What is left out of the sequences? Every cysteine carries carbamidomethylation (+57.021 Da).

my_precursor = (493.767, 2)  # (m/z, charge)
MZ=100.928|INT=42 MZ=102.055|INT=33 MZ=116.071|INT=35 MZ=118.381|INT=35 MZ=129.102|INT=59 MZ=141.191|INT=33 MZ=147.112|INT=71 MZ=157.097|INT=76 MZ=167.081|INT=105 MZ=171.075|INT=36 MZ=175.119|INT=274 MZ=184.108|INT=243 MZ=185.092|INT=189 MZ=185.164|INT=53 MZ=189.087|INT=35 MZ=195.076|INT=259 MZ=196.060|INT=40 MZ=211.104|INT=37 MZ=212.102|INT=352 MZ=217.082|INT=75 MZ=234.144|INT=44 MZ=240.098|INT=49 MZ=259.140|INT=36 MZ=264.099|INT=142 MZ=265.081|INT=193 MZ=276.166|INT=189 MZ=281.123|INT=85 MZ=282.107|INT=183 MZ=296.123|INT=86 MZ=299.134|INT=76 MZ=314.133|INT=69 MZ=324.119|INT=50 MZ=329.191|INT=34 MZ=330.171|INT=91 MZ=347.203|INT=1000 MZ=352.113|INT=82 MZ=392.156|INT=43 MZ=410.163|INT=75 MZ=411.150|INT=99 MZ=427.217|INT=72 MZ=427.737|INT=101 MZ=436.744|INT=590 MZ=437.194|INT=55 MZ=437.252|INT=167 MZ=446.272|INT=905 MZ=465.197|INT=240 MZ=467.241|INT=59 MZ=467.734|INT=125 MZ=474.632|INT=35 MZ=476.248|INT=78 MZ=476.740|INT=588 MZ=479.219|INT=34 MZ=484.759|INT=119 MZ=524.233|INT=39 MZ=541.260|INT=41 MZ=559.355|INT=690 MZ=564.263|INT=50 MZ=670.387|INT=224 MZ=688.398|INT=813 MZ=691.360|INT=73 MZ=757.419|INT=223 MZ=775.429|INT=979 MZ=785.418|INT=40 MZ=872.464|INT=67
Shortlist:
* NPSELVATR: 99%
Modifications: none
Elemental formula: C41H71N13O15
Calculated monoisotopic mass: 985.5193 Da
Cleavages seen: 8 of 8
Neutral mass: 985.519 Da
Residues whose order the peaks leave open: none
Assigned peaks:
MZ=100.928|INT=42(none) MZ=102.055|INT=33(imm. E) MZ=116.071|INT=35(none) MZ=118.381|INT=35(none) MZ=129.102|INT=59(none) MZ=141.191|INT=33(none) MZ=147.112|INT=71(none) MZ=157.097|INT=76(PS-CO internal) MZ=167.081|INT=105(PS-H2O internal) MZ=171.075|INT=36(none) MZ=175.119|INT=274(y1) MZ=184.108|INT=243(a2) MZ=185.092|INT=189(PS internal) MZ=185.164|INT=53(none) MZ=189.087|INT=35(SE-CO internal) MZ=195.076|INT=259(b2-NH3) MZ=196.060|INT=40(none) MZ=211.104|INT=37(none) MZ=212.102|INT=352(b2) MZ=217.082|INT=75(SE internal) MZ=234.144|INT=44(none) MZ=240.098|INT=49(none) MZ=259.140|INT=36(y2-NH3) MZ=264.099|INT=142(none) MZ=265.081|INT=193(none) MZ=276.166|INT=189(y2) MZ=281.123|INT=85(b3-H2O) MZ=282.107|INT=183(b3-NH3) MZ=296.123|INT=86(PSE-H2O internal) MZ=299.134|INT=76(b3) MZ=314.133|INT=69(PSE internal) MZ=324.119|INT=50(none) MZ=329.191|INT=34(y3-H2O) MZ=330.171|INT=91(none) MZ=347.203|INT=1000(y3) MZ=352.113|INT=82(none) MZ=392.156|INT=43(none) MZ=410.163|INT=75(b4-H2O) MZ=411.150|INT=99(b4-NH3) MZ=427.217|INT=72(PSEL internal) MZ=427.737|INT=101(y8-H2O++) MZ=436.744|INT=590(y8++) MZ=437.194|INT=55(none) MZ=437.252|INT=167(none) MZ=446.272|INT=905(y4) MZ=465.197|INT=240(none) MZ=467.241|INT=59(none) MZ=467.734|INT=125(none) MZ=474.632|INT=35(none) MZ=476.248|INT=78(none) MZ=476.740|INT=588(none) MZ=479.219|INT=34(none) MZ=484.759|INT=119(parent-H2O++) MZ=524.233|INT=39(b5-NH3) MZ=541.260|INT=41(b5) MZ=559.355|INT=690(y5) MZ=564.263|INT=50(none) MZ=670.387|INT=224(y6-H2O) MZ=688.398|INT=813(y6) MZ=691.360|INT=73(none) MZ=757.419|INT=223(y7-H2O) MZ=775.429|INT=979(y7) MZ=785.418|INT=40(none) MZ=872.464|INT=67(none)

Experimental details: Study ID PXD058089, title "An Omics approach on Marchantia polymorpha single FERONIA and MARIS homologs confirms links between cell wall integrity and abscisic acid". In terms of species, the sample is from Marchantia polymorpha. Conditions of this sample: run type: fraction series; material: thallus with rhizoids; pooled conditions: Tak-1, Tak-2, Mpfer-1, Mpmri-1; extract: strong cation exchange fractionation; fraction: SCX fraction 5. The protease used was trypsin. How were the spectra acquired? On Q Exactive Plus, using HCD.